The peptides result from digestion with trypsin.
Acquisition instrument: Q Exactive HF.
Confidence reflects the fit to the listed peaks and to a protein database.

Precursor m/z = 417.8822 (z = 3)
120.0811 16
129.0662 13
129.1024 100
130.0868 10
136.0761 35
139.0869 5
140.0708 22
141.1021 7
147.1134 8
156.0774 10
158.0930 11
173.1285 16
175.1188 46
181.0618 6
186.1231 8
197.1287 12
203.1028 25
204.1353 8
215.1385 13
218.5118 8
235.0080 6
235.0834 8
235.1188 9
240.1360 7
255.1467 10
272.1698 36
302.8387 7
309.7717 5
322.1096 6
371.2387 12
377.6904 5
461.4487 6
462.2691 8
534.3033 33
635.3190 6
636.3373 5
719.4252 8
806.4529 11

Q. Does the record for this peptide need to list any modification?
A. None.

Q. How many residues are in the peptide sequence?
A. The peptide has 11 residues.

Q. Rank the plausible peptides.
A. TETNSGKYVPR, probability 0.99

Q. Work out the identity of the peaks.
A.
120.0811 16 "?"
129.0662 13 "?"
129.1024 100 "?"
130.0868 10 "?"
136.0761 35 "immonium Y"
139.0869 5 "?"
140.0708 22 "?"
141.1021 7 "?"
147.1134 8 "?"
156.0774 10 "?"
158.0930 11 "y1-NH3"
173.1285 16 "?"
175.1188 46 "y1"
181.0618 6 "?"
186.1231 8 "y3(2+)"
197.1287 12 "int VP"
203.1028 25 "a2"
204.1353 8 "?"
215.1385 13 "?"
218.5118 8 "?"
235.0080 6 "?"
235.0834 8 "?"
235.1188 9 "?"
240.1360 7 "?"
255.1467 10 "y2-NH3"
272.1698 36 "y2"
302.8387 7 "?"
309.7717 5 "?"
322.1096 6 "?"
371.2387 12 "y3"
377.6904 5 "?"
461.4487 6 "?"
462.2691 8 "?"
534.3033 33 "y4"
635.3190 6 "?"
636.3373 5 "?"
719.4252 8 "y6"
806.4529 11 "y7"

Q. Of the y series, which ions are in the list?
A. y1, y2, y3, y4, y6 and y7.

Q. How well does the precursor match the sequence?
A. Taking 417.8824 as the calculated m/z, the error equals -0.6 ppm.

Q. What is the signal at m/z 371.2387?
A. At m/z 371.2387 the ion is y3, which denotes the last 3 residues (VPR), charge 1+.